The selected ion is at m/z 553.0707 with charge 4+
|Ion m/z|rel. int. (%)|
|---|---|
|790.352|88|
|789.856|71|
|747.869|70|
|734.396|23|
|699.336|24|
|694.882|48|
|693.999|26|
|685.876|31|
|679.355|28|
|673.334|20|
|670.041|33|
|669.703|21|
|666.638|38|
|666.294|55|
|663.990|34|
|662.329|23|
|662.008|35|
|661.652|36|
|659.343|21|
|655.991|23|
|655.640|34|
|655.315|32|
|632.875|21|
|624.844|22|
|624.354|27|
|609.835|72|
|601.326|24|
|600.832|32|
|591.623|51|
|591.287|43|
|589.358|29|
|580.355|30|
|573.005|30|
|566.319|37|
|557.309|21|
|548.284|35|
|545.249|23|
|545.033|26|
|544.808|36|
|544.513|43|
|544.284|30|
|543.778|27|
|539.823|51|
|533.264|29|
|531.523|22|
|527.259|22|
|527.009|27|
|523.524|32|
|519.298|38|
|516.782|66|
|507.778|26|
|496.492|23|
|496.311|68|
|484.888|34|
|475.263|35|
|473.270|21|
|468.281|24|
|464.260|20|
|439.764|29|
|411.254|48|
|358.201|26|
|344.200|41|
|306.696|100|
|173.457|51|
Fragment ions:
- y4, 475.263
- y9++, 473.270
- y10++, 516.782
- y11++, 566.319
- y12++, 609.835
- y14++, 694.882
- b8++, 411.254
- b9++, 439.764
- b10++, 496.311
- b11++, 539.823
- b12++, 589.358
- b13++, 632.875
- y7-NH3, 673.334
- y9-H2O++, 464.260
- y10-H2O++, 507.778
- y11-H2O++, 557.309
- y12-H2O++, 600.832
- y12-NH3++, 601.326
- y14-H2O++, 685.876
- b12-H2O++, 580.355
- b13-NH3++, 624.354
Leading candidate: GIRPAINVGLSVSRVGSAAQTR
Probability correct: 0.90
PTMs: none
Molecular formula: C93H165N33O29
Calculated mass: 2208.2451 Da
Share of listed intensity explained: 33%
Cleavages seen: 7 of 21
Neutral mass: 2208.254 Da

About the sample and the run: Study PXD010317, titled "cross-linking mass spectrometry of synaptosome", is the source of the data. Sample from Mus musculus. The sample: run type: fraction series; strain: C57BL/6; material: cerebellum; extract: synaptosome fraction; treatment: DSSO cross-linking; fraction: SCX fraction 19. The protease here was trypsin. The spectra come from LTQ Orbitrap Elite, and fragmentation was by CID.